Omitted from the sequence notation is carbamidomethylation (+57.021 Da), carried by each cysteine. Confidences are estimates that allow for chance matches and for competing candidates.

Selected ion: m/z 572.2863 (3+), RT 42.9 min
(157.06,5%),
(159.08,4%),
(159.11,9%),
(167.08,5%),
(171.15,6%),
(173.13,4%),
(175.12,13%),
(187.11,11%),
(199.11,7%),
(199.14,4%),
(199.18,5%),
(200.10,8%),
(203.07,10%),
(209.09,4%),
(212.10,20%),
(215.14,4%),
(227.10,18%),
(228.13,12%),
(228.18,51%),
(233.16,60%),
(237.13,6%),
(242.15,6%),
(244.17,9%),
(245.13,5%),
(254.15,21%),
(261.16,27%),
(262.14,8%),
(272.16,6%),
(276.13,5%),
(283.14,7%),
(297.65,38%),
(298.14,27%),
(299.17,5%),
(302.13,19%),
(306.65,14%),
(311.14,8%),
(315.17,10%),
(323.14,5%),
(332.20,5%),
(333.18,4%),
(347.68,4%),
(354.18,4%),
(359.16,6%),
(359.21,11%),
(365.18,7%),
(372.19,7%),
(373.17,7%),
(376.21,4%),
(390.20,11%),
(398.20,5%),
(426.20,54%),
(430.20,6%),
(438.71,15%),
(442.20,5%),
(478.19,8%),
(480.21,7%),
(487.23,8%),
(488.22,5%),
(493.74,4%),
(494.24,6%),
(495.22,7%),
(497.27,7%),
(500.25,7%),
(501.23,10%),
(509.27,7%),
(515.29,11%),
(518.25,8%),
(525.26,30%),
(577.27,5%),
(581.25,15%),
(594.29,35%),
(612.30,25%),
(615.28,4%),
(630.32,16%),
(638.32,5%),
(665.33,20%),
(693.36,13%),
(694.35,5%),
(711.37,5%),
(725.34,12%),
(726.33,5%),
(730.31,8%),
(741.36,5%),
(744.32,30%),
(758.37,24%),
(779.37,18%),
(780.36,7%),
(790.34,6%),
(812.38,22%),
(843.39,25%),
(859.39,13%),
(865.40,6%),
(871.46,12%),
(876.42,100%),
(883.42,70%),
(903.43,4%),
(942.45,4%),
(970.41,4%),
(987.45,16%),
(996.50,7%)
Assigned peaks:
y7+ 876.42
b4+ 426.20
b6-H2O+ 594.29
b5+ 525.26
b3+ 298.14
b6+ 612.30
y5+ 665.33
b2+ 227.10
y6+ 779.37
y8-NH3+ 987.45
y7++ 438.71
y7-NH3+ 859.39
b7-H2O+ 693.36
y3+ 390.20
y4-NH3+ 501.23
int(QVS) 315.17
int(QPNF) 487.23
int(PNFQQD) 730.31
y4+ 518.25
y2+ 262.14
y3-NH3+ 373.17
y4-H2O+ 500.25
y3-H2O+ 372.19
a2+ 199.11
a5+ 497.27
y7-NH3++ 430.20
y8-NH3++ 494.24
a4+ 398.20
int(AQV) 299.17
b7+ 711.37
b7-NH3+ 694.35
y8-H2O++ 493.74
b2-H2O+ 209.09
Candidate: PEAQVSVQPNFQQDK (confident)
Calculated mass: 1713.8322 Da | Mass error: +2.8 ppm | Taxon: Homo sapiens | Measured neutral mass: 1713.837 Da | Specificity: one end was not made by the enzyme | Order not shown by the fragments: P1-E2, D14-K15

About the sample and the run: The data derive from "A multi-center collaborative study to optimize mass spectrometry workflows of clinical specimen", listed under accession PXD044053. This one is from Homo sapiens. The proteins were cleaved with trypsin. Fragmentation used: HCD.